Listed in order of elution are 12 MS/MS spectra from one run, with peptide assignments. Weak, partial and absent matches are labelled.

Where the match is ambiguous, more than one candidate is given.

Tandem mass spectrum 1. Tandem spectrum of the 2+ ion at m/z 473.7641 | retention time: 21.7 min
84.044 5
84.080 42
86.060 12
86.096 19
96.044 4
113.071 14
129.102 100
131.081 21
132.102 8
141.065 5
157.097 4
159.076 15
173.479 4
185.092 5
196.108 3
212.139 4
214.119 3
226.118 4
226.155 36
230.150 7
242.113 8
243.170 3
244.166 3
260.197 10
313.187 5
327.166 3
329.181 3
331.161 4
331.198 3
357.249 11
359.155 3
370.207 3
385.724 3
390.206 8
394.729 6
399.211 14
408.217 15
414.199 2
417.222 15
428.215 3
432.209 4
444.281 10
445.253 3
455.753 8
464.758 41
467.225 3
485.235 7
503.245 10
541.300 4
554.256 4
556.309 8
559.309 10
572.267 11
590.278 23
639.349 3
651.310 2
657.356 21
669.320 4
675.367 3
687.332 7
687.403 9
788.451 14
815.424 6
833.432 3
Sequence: GTTKDSPKL [almost certain, 99%]
What each peak is: y1+ +L 132.102 | y2+ +K 260.197 | y3+ +P 357.249 | y4+ +S 444.281 | y5+ +D 559.309 | y6+ +K 687.403 | y7+ +T 788.451 | y7++ 394.729 | y8++ +T 445.253 | b2+ +GT 159.076 | b5+ +TKD 503.245 | b6+ +S 590.278 | b7+ +P 687.332 | b8+ +K 815.424 | b8++ 408.217 | y2-NH3+ 243.170 | y5-H2O+ 541.300 | y7-H2O++ 385.724 | b2-H2O+ 141.065 | b3-H2O+ 242.113 | b4-H2O+ 370.207 | b5-H2O+ 485.235 | b6-H2O+ 572.267 | b7-H2O+ 669.320 | b8-H2O++ 399.211 | a2+ 131.081 | prec-H2O++ 464.758 | int. SP-CO 157.097 | int. SP 185.092 | int. TK-H2O 212.139 | int. PK 226.155 | int. TK 230.150 | int. SPK 313.187 | int. KDS 331.161 | int. TTK 331.198 | int. KDSP 428.215 | int. TKDS 432.209 | imm(K-NH3) 84.080 | imm(L/I) 86.096

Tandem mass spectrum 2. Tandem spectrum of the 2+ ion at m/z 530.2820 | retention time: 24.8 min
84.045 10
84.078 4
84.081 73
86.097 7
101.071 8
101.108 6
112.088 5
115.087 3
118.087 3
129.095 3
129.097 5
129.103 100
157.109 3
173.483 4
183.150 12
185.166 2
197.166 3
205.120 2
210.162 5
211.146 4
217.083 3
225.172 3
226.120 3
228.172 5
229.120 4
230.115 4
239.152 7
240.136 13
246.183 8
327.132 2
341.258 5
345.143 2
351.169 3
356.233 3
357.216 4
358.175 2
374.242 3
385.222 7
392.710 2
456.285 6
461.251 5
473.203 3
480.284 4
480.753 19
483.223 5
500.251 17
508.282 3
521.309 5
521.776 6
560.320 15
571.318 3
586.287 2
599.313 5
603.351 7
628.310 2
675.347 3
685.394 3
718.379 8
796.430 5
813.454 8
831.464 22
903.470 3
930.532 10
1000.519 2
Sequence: RLDDQRASV [highly likely, 90%]
What each peak is: y1+ +V 118.087 | y2+ +S 205.120 | y5+ +QRA 560.320 | y6+ +D 675.347 | b3+ +RLD 385.222 | b4+ +D 500.251 | b5+ +Q 628.310 | b6++ +R 392.710 | b4-NH3+ 483.223 | prec-NH3++ 521.776 | imm(Q-NH3) 84.045 | imm(L/I) 86.097 | imm(Q) 101.071 | imm(R-NH3) 112.088
Probably co-isolated: KVIDTQQKV, charge 2, m/z 529.81; its peaks: b2+ 228.172 | y2+ 246.183 | b3+ 341.258 | y3+ 374.242 | b4+ 456.285 | y5+ 603.351 | b6+ 685.394 | y6+ 718.379 | b7+ 813.454 | y7+ 831.464 | y8+ 930.532

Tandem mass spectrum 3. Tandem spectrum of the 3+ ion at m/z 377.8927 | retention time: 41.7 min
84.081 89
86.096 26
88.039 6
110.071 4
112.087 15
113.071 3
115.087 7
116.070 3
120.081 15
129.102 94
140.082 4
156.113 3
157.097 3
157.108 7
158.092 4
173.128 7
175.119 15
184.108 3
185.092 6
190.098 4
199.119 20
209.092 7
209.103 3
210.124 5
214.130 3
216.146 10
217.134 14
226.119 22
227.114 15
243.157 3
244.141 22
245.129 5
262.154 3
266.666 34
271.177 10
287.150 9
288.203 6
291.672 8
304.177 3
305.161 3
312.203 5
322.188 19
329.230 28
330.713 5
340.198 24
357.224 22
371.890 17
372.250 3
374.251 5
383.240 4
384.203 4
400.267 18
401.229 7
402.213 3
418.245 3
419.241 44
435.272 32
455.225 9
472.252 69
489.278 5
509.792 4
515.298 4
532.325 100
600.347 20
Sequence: RSIDKPFRL [almost certain, 99%]
What each peak is: y2+ +RL 288.203 | y3+ +F 435.272 | y4+ +P 532.325 | y4++ 266.666 | y5++ +K 330.713 | b2+ +RS 244.141 | b3+ +I 357.224 | b4+ +D 472.252 | b5+ +K 600.347 | y2-NH3+ 271.177 | y3-NH3+ 418.245 | y4-NH3+ 515.298 | b2-NH3+ 227.114 | b3-NH3+ 340.198 | b4-NH3+ 455.225 | b5-H2O++ 291.672 | a2+ 216.146 | a3+ 329.230 | prec-H2O+++ 371.890 | int. PF-CO 217.134 | int. PF 245.129 | int. FR 304.177 | int. PFR 401.229 | imm(K-NH3) 84.081 | imm(L/I) 86.096 | imm(D) 88.039 | imm(R-NH3) 112.087 | imm(F) 120.081

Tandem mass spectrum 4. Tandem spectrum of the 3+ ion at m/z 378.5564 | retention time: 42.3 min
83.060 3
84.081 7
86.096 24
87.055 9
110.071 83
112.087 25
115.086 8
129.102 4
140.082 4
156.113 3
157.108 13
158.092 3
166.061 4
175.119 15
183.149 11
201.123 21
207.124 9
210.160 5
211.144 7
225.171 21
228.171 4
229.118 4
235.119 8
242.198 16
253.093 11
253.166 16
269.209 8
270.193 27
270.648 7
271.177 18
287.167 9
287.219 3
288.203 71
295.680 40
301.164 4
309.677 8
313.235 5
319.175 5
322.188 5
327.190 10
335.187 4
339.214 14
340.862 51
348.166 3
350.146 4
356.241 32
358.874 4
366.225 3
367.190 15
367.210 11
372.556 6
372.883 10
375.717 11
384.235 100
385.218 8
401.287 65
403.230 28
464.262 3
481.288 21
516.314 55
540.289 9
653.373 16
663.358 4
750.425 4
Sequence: RLNPHDIRL [almost certain, 99%]
What each peak is: y2+ +RL 288.203 | y3+ +I 401.287 | y4+ +D 516.314 | y5+ +H 653.373 | y5++ 327.190 | y6+ +P 750.425 | y6++ 375.717 | b2+ +RL 270.193 | b3+ +N 384.235 | b4+ +P 481.288 | b5++ +H 309.677 | b6++ +D 367.190 | y2-NH3+ 271.177 | b2-NH3+ 253.166 | b3-H2O+ 366.225 | b3-NH3+ 367.210 | b4-NH3+ 464.262 | b5-NH3++ 301.164 | a2+ 242.198 | a3+ 356.241 | prec-H2O+++ 372.556 | prec-NH3+++ 372.883 | int. DI-CO 201.123 | int. PH-CO 207.124 | int. DI 229.118 | int. PH 235.119 | int. HD 253.093 | int. PHD 350.146 | int. DIR 385.218 | imm(L/I) 86.096 | imm(N) 87.055 | imm(H) 110.071 | imm(R-NH3) 112.087

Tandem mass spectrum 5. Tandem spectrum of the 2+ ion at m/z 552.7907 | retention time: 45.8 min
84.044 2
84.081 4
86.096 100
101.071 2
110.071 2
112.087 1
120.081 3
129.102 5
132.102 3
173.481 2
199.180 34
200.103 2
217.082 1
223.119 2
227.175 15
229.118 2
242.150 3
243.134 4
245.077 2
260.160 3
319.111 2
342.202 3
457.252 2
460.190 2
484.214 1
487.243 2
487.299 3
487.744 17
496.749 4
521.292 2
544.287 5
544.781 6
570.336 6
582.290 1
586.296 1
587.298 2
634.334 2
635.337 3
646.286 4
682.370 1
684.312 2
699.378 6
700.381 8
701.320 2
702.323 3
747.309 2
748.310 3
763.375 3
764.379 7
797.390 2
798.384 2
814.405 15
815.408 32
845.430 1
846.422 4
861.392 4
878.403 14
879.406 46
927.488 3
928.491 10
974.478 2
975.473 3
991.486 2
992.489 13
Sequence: ILDEM(ox)RAQL [almost certain, 99%]
What each peak is: y1+ +L 132.102 | y2+ +Q 260.160 | y4+ +RA 487.299 | y5+ +M(ox) 634.334 | y6+ +E 763.375 | y7+ +D 878.403 | y8+ +L 991.486 | b2+ +IL 227.175 | b3+ +D 342.202 | b8++ 487.243 | y2-H2O+ 242.150 | y2-NH3+ 243.134 | y5-CH4SO+ 570.336 | y6-CH4SO+ 699.378 | y7-CH4SO+ 814.405 | y8-CH4SO+ 927.488 | a2+ 199.180 | int. AQ 200.103 | int. DE-CO 217.082 | int. LD 229.118 | int. DE 245.077 | imm(E-H2O) 84.044 | imm(L/I) 86.096 | imm(Q) 101.071 | imm(R-NH3) 112.087

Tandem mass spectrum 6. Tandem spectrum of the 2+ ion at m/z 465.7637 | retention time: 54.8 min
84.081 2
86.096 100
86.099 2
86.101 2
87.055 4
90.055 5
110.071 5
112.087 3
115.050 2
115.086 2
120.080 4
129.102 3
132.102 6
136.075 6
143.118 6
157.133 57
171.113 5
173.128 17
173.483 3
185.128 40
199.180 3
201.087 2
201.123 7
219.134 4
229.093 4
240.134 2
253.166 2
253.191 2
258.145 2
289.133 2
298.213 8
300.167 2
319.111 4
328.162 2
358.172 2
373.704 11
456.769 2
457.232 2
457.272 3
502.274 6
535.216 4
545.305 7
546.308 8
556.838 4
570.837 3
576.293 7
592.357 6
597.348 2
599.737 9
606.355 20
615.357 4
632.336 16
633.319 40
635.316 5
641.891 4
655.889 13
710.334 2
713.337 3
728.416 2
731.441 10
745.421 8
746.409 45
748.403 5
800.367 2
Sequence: ALLGGNVRM [highly likely, 90%]
What each peak is: y5+ 576.293 | y6+ +G 633.319 | y7+ +L 746.409 | y7++ 373.704 | b2+ +AL 185.128 | b3+ +L 298.213 | y2-NH3+ 289.133 | a2+ 157.133 | int. GG 115.050 | int. LG-CO 143.118 | int. LG 171.113 | int. GGN 229.093 | int. GGNV 328.162 | imm(L/I) 86.096 | imm(N) 87.055 | imm(R-NH3) 112.087

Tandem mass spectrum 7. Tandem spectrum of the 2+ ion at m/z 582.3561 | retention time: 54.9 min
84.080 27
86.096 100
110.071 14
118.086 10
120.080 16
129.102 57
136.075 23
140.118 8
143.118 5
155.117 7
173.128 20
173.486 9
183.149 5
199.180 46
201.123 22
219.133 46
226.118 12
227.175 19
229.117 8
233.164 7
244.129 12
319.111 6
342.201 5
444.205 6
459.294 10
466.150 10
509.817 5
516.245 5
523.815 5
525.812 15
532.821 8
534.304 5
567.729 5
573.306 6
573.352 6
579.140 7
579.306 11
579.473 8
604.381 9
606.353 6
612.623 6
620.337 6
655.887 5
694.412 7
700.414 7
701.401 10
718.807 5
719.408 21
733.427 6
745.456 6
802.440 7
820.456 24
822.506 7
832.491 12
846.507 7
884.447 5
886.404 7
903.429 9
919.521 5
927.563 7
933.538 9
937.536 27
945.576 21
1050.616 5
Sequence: ILDKKFTVTV [almost certain, 99%]
What each peak is: y1+ +V 118.086 | y2+ +T 219.133 | y6+ 694.412 | y7+ +K 822.506 | y8+ +D 937.536 | y9+ +L 1050.616 | y9++ 525.812 | b2+ +IL 227.175 | b3+ +D 342.201 | b6+ +KKF 745.456 | b7+ +T 846.507 | b8+ +V 945.576 | b9++ +T 523.815 | y2-H2O+ 201.123 | y8-H2O+ 919.521 | b8-H2O+ 927.563 | a2+ 199.180 | prec-H2O++ 573.352 | int. LD 229.117 | int. DK 244.129 | imm(K-NH3) 84.080 | imm(L/I) 86.096 | imm(F) 120.080

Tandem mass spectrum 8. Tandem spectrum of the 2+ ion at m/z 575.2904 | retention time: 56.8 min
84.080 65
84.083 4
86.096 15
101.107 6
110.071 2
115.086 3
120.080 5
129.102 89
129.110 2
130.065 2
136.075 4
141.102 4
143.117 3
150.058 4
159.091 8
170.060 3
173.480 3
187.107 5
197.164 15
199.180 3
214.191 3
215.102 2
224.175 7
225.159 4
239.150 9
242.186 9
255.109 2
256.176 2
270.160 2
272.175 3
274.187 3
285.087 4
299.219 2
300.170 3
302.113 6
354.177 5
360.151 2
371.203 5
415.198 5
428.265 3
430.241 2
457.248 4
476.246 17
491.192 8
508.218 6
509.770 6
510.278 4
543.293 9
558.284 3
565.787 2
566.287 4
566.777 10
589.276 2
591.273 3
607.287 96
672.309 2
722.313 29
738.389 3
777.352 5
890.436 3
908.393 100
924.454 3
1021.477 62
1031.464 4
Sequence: KLWDVRDSM [almost certain, 98%]
What each peak is: y1+ +M 150.058 | y4+ +RDS 508.218 | y5+ +V 607.287 | y6+ +D 722.313 | y7+ +W 908.393 | y8+ +L 1021.477 | b2+ +KL 242.186 | b3+ +W 428.265 | b4+ +D 543.293 | b7++ +VRD 457.248 | y4-NH3+ 491.192 | y5-H2O+ 589.276 | b2-H2O+ 224.175 | b2-NH3+ 225.159 | a1+ 101.107 | a2+ 214.191 | prec-H2O++ 566.287 | prec-NH3++ 566.777 | int. DV-CO 187.107 | int. DV 215.102 | int. VR 256.176 | int. LW-CO 272.175 | int. LW 300.170 | int. WD 302.113 | int. DVR 371.203 | int. LWD 415.198 | imm(K-NH3) 84.080 | imm(L/I) 86.096 | imm(W) 159.091

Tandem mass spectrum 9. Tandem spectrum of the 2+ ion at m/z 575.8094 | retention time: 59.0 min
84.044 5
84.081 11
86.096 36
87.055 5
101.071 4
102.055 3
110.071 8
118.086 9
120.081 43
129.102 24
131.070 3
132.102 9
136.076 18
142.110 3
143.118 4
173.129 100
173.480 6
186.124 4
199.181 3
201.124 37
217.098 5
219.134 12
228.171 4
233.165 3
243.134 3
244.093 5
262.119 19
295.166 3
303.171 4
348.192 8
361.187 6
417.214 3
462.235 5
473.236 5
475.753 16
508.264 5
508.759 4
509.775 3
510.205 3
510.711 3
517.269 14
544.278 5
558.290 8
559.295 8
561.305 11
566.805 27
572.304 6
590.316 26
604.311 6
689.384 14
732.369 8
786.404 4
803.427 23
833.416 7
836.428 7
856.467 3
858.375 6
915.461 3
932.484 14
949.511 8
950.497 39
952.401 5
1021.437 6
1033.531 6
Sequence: SLFNVKDQTV [almost certain, 99%]
What each peak is: y1+ +V 118.086 | y2+ +T 219.134 | y5+ +KDQ 590.316 | y7+ +NV 803.427 | y8+ +F 950.497 | y8++ 475.753 | b2+ +SL 201.124 | b3+ +F 348.192 | b4+ +N 462.235 | b5+ +V 561.305 | b8+ +KDQ 932.484 | b9+ +T 1033.531 | b9++ 517.269 | y5-H2O+ 572.304 | b5-NH3+ 544.278 | b8-NH3+ 915.461 | b9-H2O++ 508.264 | b9-NH3++ 508.759 | a2+ 173.129 | prec-H2O++ 566.805 | int. VK 228.171 | int. DQ 244.093 | int. FN 262.119 | int. FNV 361.187 | int. KDQT 473.236 | imm(Q-NH3) 84.044 | imm(K-NH3) 84.081 | imm(L/I) 86.096 | imm(N) 87.055 | imm(Q) 101.071 | imm(F) 120.081

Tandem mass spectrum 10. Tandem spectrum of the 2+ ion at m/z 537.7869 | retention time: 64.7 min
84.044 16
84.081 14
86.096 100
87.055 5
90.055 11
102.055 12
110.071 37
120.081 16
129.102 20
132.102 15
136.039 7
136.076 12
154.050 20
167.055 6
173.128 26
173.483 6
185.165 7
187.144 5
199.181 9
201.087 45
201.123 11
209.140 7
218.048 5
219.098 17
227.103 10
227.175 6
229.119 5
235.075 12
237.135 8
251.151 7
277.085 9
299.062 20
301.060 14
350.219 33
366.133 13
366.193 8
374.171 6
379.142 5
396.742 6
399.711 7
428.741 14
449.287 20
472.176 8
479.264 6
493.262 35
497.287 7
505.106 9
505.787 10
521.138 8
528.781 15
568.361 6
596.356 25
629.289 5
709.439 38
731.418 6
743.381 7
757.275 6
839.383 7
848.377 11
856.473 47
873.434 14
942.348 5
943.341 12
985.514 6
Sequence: VLHVFIM(ox)EA [almost certain, 99%]
What each peak is: y1+ +A 90.055 | y2+ +E 219.098 | y3+ +M(ox) 366.133 | b3+ +VLH 350.219 | b4+ +V 449.287 | b5+ +F 596.356 | b6+ +I 709.439 | b7+ +M(ox) 856.473 | b7++ 428.741 | b8+ +E 985.514 | b8++ 493.262 | y2-H2O+ 201.087 | a2+ 185.165 | a5+ 568.361 | prec-CH4SO++ 505.787 | prec-H2O++ 528.781 | int. HV-CO 209.140 | int. HV 237.135 | int. LH 251.151 | int. M(ox)E 277.085 | int. LHVF 497.287 | imm(E-H2O) 84.044 | imm(L/I) 86.096 | imm(E) 102.055 | imm(H) 110.071 | imm(F) 120.081

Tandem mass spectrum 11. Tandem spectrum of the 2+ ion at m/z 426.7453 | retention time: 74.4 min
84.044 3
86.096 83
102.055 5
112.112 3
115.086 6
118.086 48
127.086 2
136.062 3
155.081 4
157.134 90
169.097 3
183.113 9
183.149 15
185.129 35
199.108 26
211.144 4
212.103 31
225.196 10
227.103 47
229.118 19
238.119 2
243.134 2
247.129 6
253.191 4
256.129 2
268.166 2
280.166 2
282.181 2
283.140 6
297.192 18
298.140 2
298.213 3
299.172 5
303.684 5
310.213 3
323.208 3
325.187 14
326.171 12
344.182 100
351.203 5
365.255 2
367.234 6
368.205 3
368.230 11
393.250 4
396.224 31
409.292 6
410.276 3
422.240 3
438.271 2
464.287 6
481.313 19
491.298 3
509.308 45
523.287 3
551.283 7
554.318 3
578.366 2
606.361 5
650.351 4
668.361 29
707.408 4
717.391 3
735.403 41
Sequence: IAGPGLPDL [more likely than not, 80%]; else IPNIAPDI [less likely, 10%]
What each peak is (first sequence): y2+ +DL 247.129 | y3+ +P 344.182 | y7+ 668.361 | b2+ +IA 185.129 | b5+ +GPG 396.224 | b6+ +L 509.308 | b7+ +P 606.361 | y2-H2O+ 229.118 | y3-H2O+ 326.171 | y7-H2O+ 650.351 | b6-H2O+ 491.298 | a2+ 157.134 | a5+ 368.230 | a6+ 481.313 | a7+ 578.366 | int. GP-CO 127.086 | int. GP 155.081 | int. LP-CO 183.149 | int. LP 211.144 | int. GPG 212.103 | int. PGL 268.166 | int. AGPG 283.140 | int. GPGL 325.187 | imm(L/I) 86.096

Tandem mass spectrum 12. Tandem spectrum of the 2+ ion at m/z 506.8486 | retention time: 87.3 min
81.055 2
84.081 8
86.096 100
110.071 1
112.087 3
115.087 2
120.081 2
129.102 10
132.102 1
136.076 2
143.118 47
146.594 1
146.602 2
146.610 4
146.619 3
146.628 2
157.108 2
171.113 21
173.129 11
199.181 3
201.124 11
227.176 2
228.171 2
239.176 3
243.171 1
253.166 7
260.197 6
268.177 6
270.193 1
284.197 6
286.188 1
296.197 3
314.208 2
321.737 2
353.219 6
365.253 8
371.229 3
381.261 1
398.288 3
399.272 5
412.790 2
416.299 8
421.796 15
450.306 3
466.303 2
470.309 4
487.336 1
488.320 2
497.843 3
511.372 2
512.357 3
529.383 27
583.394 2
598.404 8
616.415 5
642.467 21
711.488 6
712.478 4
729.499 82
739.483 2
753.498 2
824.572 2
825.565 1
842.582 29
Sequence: GLLSILRKL [almost certain, 99%]
What each peak is: y1+ +L 132.102 | y2+ +K 260.197 | y3+ +R 416.299 | y4+ +L 529.383 | y5+ +I 642.467 | y5++ 321.737 | y6+ +S 729.499 | y6++ 365.253 | y7+ +L 842.582 | y7++ 421.796 | b2+ +GL 171.113 | b3+ +L 284.197 | b4+ +S 371.229 | b7+ +ILR 753.498 | y2-NH3+ 243.171 | y3-H2O+ 398.288 | y3-NH3+ 399.272 | y4-H2O+ 511.372 | y4-NH3+ 512.357 | y6-H2O+ 711.488 | y6-NH3+ 712.478 | y7-H2O+ 824.572 | y7-NH3+ 825.565 | y7-H2O++ 412.790 | b4-H2O+ 353.219 | b5-H2O+ 466.303 | a2+ 143.118 | prec-H2O++ 497.843 | int. LS-CO 173.129 | int. LL-CO 199.181 | int. LS 201.124 | int. LL 227.176 | int. LR 270.193 | int. LLS-H2O 296.197 | int. LLS 314.208 | int. SILR 470.309 | imm(K-NH3) 84.081 | imm(L/I) 86.096 | imm(R-NH3) 112.087

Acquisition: Species of origin: Homo sapiens. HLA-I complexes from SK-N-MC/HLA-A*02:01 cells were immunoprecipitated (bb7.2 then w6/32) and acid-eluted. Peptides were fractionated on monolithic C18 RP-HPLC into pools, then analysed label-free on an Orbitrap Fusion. The sample: run type: fraction series; strain: SK-N-MC expressing HLA-A*02:01; material: cells; health: Ewing sarcoma; treatment: interferon gamma; dose: 100 IU/mL; time: 24 h; extract: HLA class I peptides (bb7.2 immunoprecipitation); fraction: 10. Protease digestion: not performed. Fragmentation: HCD; instrument: Orbitrap Fusion.